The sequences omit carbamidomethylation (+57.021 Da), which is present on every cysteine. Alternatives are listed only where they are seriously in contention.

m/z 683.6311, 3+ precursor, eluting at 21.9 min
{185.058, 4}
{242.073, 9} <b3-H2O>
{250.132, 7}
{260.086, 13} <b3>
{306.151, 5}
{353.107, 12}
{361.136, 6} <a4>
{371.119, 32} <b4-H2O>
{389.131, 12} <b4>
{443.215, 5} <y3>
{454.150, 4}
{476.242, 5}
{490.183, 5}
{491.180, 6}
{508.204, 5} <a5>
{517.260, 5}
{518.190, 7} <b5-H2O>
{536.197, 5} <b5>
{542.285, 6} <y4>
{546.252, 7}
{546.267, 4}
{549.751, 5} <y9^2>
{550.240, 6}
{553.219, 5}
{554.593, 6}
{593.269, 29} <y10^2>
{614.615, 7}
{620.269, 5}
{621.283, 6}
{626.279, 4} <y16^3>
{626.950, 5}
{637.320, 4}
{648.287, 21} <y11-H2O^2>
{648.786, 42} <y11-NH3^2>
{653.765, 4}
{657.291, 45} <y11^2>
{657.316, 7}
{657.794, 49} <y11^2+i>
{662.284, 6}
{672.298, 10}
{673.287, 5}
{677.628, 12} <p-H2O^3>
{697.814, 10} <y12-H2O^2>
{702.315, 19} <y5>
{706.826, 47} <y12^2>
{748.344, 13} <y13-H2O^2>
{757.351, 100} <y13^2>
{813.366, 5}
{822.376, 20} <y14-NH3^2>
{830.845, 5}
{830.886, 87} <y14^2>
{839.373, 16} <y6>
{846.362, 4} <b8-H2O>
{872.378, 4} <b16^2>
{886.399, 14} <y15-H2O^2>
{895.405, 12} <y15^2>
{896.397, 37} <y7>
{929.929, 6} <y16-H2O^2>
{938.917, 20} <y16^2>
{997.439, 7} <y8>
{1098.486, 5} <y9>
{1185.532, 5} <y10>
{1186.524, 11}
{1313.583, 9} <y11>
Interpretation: GDSEFTVQSTTGHCVHMR
Certainty: 99%
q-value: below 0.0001
From protein: Heterogeneous nuclear ribonucleoprotein F (HNRNPF, P52597)
Protein positions: 277-294
Observed mass: 2047.871 Da
Peptide ends: one end was not made by the enzyme
Order not fixed by the main ion series: G1-D2, M17-R18

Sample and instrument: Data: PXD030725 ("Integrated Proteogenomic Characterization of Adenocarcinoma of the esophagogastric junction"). The sample comes from Homo sapiens. The sample: material: esophagogastric junction tissue. Protein cleavage by trypsin. Mass spectrometer used: autoflex.